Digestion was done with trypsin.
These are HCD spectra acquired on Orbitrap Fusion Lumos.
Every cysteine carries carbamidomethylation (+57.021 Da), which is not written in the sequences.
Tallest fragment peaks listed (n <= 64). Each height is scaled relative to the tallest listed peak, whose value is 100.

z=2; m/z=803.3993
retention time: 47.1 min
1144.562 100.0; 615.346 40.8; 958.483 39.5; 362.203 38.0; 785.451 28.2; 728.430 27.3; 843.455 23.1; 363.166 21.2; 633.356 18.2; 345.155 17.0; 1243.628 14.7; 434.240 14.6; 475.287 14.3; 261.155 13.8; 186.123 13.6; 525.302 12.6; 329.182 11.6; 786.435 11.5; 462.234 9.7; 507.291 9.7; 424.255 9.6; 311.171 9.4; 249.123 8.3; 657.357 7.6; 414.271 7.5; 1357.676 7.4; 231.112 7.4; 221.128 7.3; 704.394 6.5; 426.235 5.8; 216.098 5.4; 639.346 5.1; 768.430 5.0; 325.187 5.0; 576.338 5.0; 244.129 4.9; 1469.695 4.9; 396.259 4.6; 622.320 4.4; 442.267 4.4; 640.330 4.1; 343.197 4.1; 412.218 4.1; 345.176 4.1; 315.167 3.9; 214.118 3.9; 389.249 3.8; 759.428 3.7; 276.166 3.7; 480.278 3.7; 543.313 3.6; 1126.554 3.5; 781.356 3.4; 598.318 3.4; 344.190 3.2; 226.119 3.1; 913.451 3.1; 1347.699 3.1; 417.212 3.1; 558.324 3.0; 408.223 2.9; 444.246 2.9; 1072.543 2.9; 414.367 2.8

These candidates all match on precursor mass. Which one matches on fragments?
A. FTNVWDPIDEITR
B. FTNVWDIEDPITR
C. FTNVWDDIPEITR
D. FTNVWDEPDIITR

FTNVWDDIPEITR, labeled C. Matched ions (b and y): 11 for A, 11 for B, 13 for C and 11 for D.

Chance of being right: 99%
Annotation:
ion	m/z
y9	1144.562
y5	615.346
y8	958.483
y6	728.430
y7	843.455
b3	363.166
b3-H2O	345.155
y10	1243.628
a4	434.240
internal NV-CO	186.123
b4	462.234
b2	249.123
y11	1357.676
b2-H2O	231.112
a2	221.128
internal TN	216.098
y10 2+	622.320
internal TNV	315.167
internal NV	214.118
y3	389.249
y2	276.166
y9-H2O	1126.554
y5-NH3	598.318